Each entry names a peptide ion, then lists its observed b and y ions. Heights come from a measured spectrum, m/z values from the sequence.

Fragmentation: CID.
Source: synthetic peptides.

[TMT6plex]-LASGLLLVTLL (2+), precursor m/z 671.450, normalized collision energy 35
  (245.186 9) y2
  (343.254 9) b1
  (346.234 4) y3
  (414.291 4) b2
  (445.302 9) y4
  (501.323 66) b3
  (558.386 100) y5
  (784.554 4) y7
  (897.597 4) b7
  (996.665 17) b8
  (1097.713 13) b9
  (1210.797 4) b10

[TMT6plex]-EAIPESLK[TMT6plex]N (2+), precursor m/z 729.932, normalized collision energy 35
  (345.721 1) y4^2
  (359.213 19) b1
  (410.242 3) y5^2
  (430.250 57) b2
  (458.769 1) y6^2
  (490.319 7) y2
  (515.311 16) y7^2
  (543.334 81) b3
  (550.829 4) y8^2
  (603.403 4) y3
  (640.387 3) b4
  (663.905 68) b8^2
  (690.435 16) y4
  (769.429 7) b5
  (819.477 3) y5
  (856.461 3) b6
  (916.530 100) y6
  (969.545 4) b7
  (1029.614 7) y7
  (1100.651 10) y8

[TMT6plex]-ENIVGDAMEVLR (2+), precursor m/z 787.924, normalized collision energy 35
  (288.203 1) y2
  (359.213 11) b1
  (387.271 11) y3
  (445.724 4) y8^2
  (473.256 20) b2
  (516.314 2) y4
  (586.340 27) b3
  (647.354 3) y5
  (685.408 24) b4
  (718.392 100) y6
  (742.430 8) b5
  (833.419 4) y7
  (857.457 82) b6
  (890.440 27) y8
  (928.494 17) b7
  (989.508 29) y9
  (1059.534 6) b8
  (1102.593 7) y10
  (1188.577 18) b9
  (1216.635 16) y11
  (1287.645 9) b10
  (1400.729 8) b11

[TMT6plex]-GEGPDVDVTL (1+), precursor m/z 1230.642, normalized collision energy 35
  (416.234 8) b2
  (473.256 4) b3
  (685.335 58) b5
  (784.404 14) b6
  (815.415 1) y8
  (899.431 100) b7
  (998.499 36) b8
  (1099.547 20) b9

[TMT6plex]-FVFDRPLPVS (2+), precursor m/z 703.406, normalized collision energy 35
  (302.171 14) y3
  (377.239 25) b1
  (447.755 21) b5^2
  (476.307 24) b2
  (496.282 3) b6^2
  (512.308 5) y5
  (552.824 24) b7^2
  (601.350 16) b8^2
  (623.375 12) b3
  (650.884 90) b9^2
  (668.409 92) y6
  (738.402 100) b4
  (783.436 8) y7
  (894.503 14) b5
  (930.504 29) y8
  (1029.573 36) y9
  (1104.640 10) b7

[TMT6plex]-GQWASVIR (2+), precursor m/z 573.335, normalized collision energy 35
  (175.119 25) y1
  (273.174 1) y5^2
  (287.192 13) b1
  (288.203 7) y2
  (366.214 2) y6^2
  (387.271 13) y3
  (415.250 40) b2
  (430.243 4) y7^2
  (474.303 16) y4
  (545.341 100) y5
  (601.330 19) b3
  (672.367 29) b4
  (731.420 24) y6
  (759.399 43) b5
  (858.467 87) b6
  (859.478 52) y7
  (971.551 72) b7

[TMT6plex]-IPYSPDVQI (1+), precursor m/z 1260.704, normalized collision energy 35
  (440.307 5) b2
  (571.309 19) y5
  (603.370 10) b3
  (658.341 9) y6
  (690.402 34) b4
  (787.455 15) b5
  (902.482 74) b6
  (918.457 100) y8
  (1001.551 36) b7
  (1129.609 43) b8

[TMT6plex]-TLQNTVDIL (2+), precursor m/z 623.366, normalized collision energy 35
  (245.186 7) y2
  (360.213 14) y3
  (444.302 36) b2
  (572.361 7) b3
  (787.451 7) b5
  (886.520 43) b6
  (1001.547 100) b7

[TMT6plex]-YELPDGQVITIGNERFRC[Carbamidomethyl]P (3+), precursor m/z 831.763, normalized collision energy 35
  (276.101 2) y2
  (368.190 20) y5^2
  (393.234 15) b1
  (432.202 3) y3
  (432.711 2) y6^2
  (489.732 2) y7^2
  (518.243 4) y8^2
  (522.276 70) b2
  (574.785 7) y9^2
  (579.271 15) y4
  (625.309 8) y10^2
  (635.360 96) b3
  (681.851 6) y11^2
  (731.385 12) y12^2
  (732.413 8) b4
  (735.372 11) y5
  (795.414 13) y13^2
  (823.925 100) y14^2
  (847.440 100) b5
  (864.414 4) y6
  (881.439 19) y15^2
  (904.461 7) b6
  (929.965 78) y16^2
  (958.010 11) b15^2
  (978.457 6) y7
  (986.507 69) y17^2
  (1031.544 9) b16^2
  (1032.520 47) b7
  (1035.479 6) y8
  (1051.028 33) y18^2
  (1109.594 6) b17^2
  (1131.588 36) b8
  (1148.563 3) y9
  (1189.610 9) b18^2
  (1244.672 7) b9
  (1249.611 5) y10
  (1345.720 11) b10
  (1362.695 4) y11
  (1458.804 2) b11
  (1758.911 5) b14

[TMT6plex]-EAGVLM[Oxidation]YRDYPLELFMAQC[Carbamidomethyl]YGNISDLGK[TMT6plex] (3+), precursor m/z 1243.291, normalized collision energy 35
  (376.276 30) y1
  (430.250 3) b2
  (431.266 3) y6^2
  (433.297 33) y2
  (487.271 13) b3
  (488.287 3) y7^2
  (546.381 93) y3
  (586.340 27) b4
  (598.330 3) y9^2
  (640.829 50) b9^2
  (661.408 43) y4
  (678.345 13) y10^2
  (699.424 30) b5
  (722.361 23) b10^2
  (742.374 10) y11^2
  (748.440 77) y5
  (770.887 13) b11^2
  (777.893 13) y12^2
  (827.429 13) b12^2
  (843.413 17) y13^2
  (846.459 10) b6
  (861.524 47) y6
  (891.950 27) b13^2
  (916.947 57) y14^2
  (948.492 50) b14^2
  (973.489 23) y15^2
  (975.567 33) y7
  (1009.523 37) b7
  (1022.027 47) b15^2
  (1032.589 90) y8
  (1038.011 10) y16^2
  (1087.547 90) b16^2
  (1094.553 17) y17^2
  (1123.065 37) b17^2
  (1143.079 23) y18^2
  (1165.624 37) b8
  (1187.095 70) b18^2
  (1195.652 100) y9
  (1224.611 47) y19^2
  (1267.110 23) b19^2
  (1280.651 27) b9
  (1282.124 33) y20^2
  (1348.642 33) b20^2
  (1355.683 67) y10
  (1360.175 13) y21^2
  (1377.152 27) b21^2
  (1434.174 33) b22^2
  (1441.706 13) y22^2
  (1443.714 30) b10
  (1483.741 40) y11
  (1490.716 57) b23^2
  (1515.224 17) y23^2
  (1534.232 17) b24^2
  (1540.767 20) b11
  (1554.778 43) y12
  (1571.766 20) y24^2
  (1591.745 83) b25^2
  (1621.300 13) y25^2
  (1648.287 10) b26^2
  (1649.811 17) y26^2
  (1653.851 43) b12
  (1676.798 13) b27^2
  (1685.330 23) y27^2
  (1685.819 40) y13
  (1782.893 13) b13
  (1832.887 23) y14
  (1895.977 10) b14
  (1945.971 10) y15